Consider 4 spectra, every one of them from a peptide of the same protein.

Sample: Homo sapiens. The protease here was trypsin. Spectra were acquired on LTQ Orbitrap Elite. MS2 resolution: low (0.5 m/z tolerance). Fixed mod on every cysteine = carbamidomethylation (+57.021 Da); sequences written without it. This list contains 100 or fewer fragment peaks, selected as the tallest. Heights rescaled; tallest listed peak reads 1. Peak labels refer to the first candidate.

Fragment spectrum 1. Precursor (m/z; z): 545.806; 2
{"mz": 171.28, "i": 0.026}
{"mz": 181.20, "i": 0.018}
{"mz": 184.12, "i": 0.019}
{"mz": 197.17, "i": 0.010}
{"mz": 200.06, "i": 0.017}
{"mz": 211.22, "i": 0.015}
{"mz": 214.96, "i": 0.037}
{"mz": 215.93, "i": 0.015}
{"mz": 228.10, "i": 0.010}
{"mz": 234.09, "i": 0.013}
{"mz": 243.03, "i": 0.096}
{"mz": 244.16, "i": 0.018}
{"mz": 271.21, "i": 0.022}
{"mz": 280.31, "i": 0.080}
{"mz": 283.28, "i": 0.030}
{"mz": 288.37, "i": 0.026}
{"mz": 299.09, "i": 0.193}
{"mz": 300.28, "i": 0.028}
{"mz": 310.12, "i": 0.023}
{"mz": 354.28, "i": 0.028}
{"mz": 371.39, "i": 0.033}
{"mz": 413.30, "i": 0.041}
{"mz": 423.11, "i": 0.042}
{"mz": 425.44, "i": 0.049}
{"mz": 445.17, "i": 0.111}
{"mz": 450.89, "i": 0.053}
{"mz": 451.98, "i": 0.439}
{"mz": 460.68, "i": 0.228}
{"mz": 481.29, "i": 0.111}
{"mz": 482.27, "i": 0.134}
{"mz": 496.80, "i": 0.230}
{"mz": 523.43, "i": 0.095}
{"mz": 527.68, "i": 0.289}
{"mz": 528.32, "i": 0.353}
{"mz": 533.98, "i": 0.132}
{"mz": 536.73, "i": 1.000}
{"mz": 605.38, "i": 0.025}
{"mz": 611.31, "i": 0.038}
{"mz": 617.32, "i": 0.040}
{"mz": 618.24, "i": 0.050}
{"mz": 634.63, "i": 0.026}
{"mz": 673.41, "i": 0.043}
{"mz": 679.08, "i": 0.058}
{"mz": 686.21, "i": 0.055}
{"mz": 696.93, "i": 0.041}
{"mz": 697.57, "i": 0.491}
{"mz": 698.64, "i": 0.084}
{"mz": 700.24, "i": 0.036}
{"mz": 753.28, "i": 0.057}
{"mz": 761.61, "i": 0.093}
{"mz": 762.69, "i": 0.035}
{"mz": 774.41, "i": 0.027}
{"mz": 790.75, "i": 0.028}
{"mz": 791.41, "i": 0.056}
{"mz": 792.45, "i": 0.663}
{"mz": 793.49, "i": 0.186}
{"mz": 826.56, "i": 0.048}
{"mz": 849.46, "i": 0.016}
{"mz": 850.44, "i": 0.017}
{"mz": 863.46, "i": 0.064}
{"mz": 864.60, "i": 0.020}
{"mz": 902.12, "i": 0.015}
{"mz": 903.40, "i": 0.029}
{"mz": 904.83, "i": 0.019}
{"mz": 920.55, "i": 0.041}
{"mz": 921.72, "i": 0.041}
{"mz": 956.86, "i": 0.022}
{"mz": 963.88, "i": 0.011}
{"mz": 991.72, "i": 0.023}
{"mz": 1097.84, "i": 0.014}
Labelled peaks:
m/z 481.29: y_4
m/z 792.45: y_7
m/z 920.55: y_8
m/z 460.68: y_8(2+)
m/z 171.28: b_2
m/z 299.09: b_3
m/z 826.56: b_8
m/z 774.41: y_7-H2O
m/z 903.40: y_8-NH3
m/z 451.98: y_8-H2O(2+)
m/z 271.21: a_3
m/z 536.73: p-H2O(2+)
m/z 793.49: y_7+i
Candidate peptides:
1. VAQPTITDNK(+4.03) - 0.98

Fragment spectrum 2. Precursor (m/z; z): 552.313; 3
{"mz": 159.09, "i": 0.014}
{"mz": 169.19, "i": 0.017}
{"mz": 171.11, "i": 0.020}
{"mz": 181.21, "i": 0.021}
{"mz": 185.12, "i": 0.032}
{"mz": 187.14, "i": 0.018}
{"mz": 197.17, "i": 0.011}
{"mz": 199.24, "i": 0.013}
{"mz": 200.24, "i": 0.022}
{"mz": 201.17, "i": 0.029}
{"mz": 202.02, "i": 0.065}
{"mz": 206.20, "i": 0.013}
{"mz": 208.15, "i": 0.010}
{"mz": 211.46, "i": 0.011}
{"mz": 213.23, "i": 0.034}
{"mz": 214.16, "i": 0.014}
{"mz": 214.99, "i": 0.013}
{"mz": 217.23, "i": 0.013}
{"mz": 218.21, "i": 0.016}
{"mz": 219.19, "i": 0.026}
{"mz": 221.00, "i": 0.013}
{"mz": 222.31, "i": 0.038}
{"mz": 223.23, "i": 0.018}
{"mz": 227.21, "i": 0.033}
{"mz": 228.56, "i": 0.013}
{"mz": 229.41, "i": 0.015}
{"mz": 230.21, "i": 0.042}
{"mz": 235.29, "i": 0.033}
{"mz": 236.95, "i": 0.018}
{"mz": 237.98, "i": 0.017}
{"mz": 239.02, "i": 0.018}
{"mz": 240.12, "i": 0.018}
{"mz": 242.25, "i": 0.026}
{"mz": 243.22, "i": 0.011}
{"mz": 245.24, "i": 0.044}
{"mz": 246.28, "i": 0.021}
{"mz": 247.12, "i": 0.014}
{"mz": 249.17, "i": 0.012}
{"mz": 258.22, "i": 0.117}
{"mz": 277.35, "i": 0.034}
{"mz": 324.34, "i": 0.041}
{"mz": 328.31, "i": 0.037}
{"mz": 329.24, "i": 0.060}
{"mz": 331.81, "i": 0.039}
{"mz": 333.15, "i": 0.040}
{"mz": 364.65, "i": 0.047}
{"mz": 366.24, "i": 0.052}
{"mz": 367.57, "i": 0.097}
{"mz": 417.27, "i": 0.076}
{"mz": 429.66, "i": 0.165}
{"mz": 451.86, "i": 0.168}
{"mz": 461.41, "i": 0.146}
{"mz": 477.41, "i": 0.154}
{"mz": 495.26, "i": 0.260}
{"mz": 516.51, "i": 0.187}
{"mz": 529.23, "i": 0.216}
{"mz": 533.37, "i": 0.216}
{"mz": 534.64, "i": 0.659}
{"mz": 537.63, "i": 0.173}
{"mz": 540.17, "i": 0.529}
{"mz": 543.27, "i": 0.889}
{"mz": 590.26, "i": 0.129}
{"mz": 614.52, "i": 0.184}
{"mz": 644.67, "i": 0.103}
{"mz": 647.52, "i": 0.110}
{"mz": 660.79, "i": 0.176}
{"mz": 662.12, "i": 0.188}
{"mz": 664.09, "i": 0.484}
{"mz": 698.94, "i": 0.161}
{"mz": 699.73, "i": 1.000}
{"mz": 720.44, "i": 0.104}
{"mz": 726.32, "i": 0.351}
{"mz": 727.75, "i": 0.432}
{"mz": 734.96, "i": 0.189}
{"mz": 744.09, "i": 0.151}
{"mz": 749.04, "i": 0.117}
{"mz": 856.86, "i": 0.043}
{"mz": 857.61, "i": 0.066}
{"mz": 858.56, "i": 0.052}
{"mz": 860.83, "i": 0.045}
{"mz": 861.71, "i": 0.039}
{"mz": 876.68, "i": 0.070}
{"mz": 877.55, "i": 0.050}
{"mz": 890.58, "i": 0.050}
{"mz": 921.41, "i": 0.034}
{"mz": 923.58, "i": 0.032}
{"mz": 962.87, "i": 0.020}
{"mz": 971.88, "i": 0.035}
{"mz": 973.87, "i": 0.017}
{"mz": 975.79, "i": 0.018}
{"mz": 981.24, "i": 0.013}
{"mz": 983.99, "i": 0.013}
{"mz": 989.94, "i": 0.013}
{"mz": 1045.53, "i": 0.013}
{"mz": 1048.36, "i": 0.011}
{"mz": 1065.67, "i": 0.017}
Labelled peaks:
m/z 222.31: y_2
m/z 614.52: y_11(2+)
m/z 664.09: y_12(2+)
m/z 699.73: y_13(2+)
m/z 749.04: y_14(2+)
m/z 258.22: b_3
m/z 329.24: b_4
m/z 477.41: b_10-H2O(2+)
m/z 744.09: b_15-H2O(2+)
m/z 230.21: a_3
Candidate peptides:
1. TGVAVNK(+4.03)PAEFTVDAK(+4.03) - 0.95

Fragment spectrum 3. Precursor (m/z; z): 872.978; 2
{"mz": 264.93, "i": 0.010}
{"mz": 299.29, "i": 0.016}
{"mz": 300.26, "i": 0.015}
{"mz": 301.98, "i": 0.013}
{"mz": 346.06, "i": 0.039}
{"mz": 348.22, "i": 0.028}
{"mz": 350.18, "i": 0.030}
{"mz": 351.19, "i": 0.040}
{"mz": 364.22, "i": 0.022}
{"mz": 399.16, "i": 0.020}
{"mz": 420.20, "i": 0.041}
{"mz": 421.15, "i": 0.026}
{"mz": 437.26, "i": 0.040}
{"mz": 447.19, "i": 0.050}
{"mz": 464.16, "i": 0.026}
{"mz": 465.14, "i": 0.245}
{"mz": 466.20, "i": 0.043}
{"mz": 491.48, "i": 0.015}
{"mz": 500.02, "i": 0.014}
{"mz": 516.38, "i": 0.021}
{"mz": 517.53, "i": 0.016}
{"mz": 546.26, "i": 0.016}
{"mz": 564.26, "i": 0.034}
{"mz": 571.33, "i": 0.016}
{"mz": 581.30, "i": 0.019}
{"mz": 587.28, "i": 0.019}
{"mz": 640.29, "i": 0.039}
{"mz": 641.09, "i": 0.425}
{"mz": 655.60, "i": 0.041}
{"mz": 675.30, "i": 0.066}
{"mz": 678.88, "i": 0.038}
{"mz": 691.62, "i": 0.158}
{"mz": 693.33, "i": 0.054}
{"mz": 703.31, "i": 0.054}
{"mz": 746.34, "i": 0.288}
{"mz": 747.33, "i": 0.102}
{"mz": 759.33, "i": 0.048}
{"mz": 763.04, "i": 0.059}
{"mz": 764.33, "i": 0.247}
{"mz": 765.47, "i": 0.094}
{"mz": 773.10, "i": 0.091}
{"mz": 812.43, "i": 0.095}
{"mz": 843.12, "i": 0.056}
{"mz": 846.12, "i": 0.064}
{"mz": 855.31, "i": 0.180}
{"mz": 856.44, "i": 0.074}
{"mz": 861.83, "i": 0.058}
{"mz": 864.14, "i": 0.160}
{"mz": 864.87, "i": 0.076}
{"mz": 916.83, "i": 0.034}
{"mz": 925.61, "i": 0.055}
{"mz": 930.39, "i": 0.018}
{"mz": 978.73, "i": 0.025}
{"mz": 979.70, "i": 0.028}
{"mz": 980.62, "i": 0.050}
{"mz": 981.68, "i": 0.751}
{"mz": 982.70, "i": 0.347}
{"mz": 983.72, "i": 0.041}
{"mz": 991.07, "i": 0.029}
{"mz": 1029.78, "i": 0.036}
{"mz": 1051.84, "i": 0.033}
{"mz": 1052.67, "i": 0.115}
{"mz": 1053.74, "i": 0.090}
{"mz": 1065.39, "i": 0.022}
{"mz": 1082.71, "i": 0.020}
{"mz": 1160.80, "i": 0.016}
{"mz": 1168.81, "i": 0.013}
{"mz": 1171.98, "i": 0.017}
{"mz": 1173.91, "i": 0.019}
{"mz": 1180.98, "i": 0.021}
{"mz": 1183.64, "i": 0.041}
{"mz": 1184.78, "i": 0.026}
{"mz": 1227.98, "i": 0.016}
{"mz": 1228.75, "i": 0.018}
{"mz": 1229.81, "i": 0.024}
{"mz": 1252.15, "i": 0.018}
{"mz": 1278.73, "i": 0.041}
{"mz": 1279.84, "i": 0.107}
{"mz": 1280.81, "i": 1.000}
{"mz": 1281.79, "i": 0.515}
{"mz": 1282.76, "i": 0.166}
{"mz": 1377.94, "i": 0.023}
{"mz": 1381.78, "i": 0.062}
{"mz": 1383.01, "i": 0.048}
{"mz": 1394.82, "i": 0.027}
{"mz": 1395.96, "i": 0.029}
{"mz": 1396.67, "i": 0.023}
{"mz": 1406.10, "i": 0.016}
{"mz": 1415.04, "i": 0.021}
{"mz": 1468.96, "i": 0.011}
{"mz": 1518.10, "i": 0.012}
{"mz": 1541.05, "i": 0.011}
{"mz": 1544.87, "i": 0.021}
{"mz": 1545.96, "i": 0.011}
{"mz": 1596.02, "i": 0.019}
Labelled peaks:
m/z 351.19: y_3
m/z 981.68: y_9
m/z 1052.67: y_10
m/z 1183.64: y_11
m/z 1280.81: y_12
m/z 641.09: y_12(2+)
m/z 1381.78: y_13
m/z 691.62: y_13(2+)
m/z 1544.87: y_14
m/z 773.10: y_14(2+)
m/z 364.22: b_3
m/z 465.14: b_4
m/z 693.33: b_6
m/z 764.33: b_7
m/z 1394.82: b_13
m/z 447.19: b_4-H2O
m/z 675.30: b_6-H2O
m/z 746.34: b_7-H2O
m/z 437.26: a_4
m/z 864.14: p-H2O(2+)
m/z 466.20: b_4+i
m/z 747.33: b_7-H2O+i
m/z 765.47: b_7+i
m/z 982.70: y_9+i
m/z 1053.74: y_10+i
m/z 1184.78: y_11+i
m/z 1281.79: y_12+i
m/z 1395.96: b_13+i
m/z 1545.96: y_14+i
Candidate peptides:
1. VTYTPMAPGSYLISIK(+4.03) - 0.99

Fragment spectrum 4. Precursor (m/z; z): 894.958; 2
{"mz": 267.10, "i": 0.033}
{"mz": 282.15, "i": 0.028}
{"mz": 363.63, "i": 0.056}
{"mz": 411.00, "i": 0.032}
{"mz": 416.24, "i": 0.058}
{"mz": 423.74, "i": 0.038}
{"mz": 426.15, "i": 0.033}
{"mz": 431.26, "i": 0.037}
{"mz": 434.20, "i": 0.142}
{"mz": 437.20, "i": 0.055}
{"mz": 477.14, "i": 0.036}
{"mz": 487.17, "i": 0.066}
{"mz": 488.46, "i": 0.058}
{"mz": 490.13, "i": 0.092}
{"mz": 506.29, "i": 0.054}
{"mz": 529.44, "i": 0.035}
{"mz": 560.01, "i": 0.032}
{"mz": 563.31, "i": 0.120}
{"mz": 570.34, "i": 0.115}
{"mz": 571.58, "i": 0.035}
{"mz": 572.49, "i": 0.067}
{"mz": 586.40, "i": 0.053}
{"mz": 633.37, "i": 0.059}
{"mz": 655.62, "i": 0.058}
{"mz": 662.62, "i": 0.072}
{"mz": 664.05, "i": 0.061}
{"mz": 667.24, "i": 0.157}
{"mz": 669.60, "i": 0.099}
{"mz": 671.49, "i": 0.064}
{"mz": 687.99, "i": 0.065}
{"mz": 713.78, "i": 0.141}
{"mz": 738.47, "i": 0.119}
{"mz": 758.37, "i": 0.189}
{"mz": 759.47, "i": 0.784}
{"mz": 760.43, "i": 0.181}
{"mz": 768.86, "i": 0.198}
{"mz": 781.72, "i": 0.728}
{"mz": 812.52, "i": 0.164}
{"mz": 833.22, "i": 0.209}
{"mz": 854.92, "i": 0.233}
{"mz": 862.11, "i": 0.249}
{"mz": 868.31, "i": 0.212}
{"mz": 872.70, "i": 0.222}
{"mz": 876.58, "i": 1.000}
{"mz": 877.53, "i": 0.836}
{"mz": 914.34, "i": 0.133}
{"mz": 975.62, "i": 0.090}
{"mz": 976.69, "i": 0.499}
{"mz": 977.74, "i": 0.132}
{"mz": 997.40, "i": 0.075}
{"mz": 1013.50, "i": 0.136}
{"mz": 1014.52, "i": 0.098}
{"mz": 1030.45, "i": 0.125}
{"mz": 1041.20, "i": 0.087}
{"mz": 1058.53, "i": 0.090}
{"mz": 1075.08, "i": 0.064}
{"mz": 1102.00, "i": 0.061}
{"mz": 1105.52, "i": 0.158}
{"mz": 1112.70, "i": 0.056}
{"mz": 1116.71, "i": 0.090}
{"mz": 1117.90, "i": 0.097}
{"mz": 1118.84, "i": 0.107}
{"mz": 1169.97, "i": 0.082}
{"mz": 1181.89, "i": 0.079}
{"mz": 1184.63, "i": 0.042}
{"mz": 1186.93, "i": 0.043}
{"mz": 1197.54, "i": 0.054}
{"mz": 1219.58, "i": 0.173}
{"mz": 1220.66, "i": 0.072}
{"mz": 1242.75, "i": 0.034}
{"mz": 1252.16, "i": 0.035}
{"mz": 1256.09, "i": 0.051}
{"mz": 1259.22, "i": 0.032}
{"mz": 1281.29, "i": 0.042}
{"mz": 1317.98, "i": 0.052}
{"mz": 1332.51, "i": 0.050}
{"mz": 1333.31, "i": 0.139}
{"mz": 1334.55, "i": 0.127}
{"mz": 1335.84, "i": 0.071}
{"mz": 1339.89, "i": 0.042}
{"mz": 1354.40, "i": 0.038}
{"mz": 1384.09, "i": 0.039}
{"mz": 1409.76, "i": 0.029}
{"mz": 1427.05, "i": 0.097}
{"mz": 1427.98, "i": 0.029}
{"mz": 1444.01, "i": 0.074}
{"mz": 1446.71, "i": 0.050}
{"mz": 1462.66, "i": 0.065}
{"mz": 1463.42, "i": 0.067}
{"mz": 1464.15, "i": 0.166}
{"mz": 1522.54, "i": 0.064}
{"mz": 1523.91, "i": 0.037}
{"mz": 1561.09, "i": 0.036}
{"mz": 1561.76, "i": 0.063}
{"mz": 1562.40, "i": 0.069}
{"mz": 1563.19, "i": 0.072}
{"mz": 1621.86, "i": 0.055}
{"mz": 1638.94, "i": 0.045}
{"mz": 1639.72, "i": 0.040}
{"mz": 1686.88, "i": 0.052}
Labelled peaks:
m/z 434.20: y_4
m/z 563.31: y_5
m/z 759.47: y_7
m/z 976.69: y_9
m/z 1105.52: y_10
m/z 1219.58: y_11
m/z 1462.66: y_13
m/z 1561.76: y_14
m/z 781.72: y_14(2+)
m/z 570.34: b_5
m/z 1030.45: b_9
m/z 416.24: y_4-H2O
m/z 437.20: b_4-H2O
m/z 667.24: b_6-NH3
m/z 760.43: y_7+i
m/z 977.74: y_9+i
m/z 1220.66: y_11+i
Candidate peptides:
1. VQVQDNEGCPVEALVK(+4.03) - 0.99

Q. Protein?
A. Filamin-A (FLNA, P21333).